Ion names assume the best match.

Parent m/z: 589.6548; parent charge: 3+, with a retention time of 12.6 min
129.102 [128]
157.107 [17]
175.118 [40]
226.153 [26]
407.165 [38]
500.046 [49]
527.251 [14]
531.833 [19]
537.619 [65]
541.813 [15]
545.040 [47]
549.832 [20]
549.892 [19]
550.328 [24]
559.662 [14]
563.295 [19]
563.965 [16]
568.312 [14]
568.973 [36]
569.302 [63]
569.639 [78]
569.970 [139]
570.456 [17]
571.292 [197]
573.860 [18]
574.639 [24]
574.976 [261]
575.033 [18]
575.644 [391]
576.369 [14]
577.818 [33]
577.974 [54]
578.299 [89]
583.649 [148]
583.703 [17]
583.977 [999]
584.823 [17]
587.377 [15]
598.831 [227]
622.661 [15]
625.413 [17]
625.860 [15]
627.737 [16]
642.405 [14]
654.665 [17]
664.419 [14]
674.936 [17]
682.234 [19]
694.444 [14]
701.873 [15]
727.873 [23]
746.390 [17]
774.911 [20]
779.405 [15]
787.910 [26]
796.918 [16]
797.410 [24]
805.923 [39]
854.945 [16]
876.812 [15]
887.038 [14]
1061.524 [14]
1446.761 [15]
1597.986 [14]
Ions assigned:
175.12 y1 +R
571.29 y5
727.87 y13²⁺
805.92 y14²⁺ +R
537.62 y14³⁺
157.11 b2²⁺ +RR
598.83 b10²⁺
746.39 b13²⁺ +HSA
796.92 b14²⁺ +T
797.41 y14-NH3²⁺
701.87 b12-H2O²⁺
787.91 b14-H2O²⁺
583.65 prec-H2O³⁺
583.98 prec-NH3³⁺
Ranking:
1. RRTLRVQGNDHSATR | probable
Theoretical neutral mass: 1765.9408 Da
Precursor error: +1.0 ppm
Share of listed intensity explained: 48%
Bond coverage: 5 of 14
Protein match: Inter-alpha-trypsin inhibitor heavy chain H4 (ITIH4, Q14624)
Protein positions: 894-908
Observed mass: 1765.943 Da
Stretches of unproven order: T3-D10, H11-A13

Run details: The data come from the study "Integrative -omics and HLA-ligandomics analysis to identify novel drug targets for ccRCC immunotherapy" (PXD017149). Organism: Homo sapiens. Experimental condition: material: tumor tissue; clinical group: clear cell renal cell carcinoma; extract: HLA class II peptides (Tü39 and L243 immunoprecipitation). No digest: the peptides were measured without adding a protease. For these measurements the instrument was LTQ Orbitrap and fragmentation was done by HCD.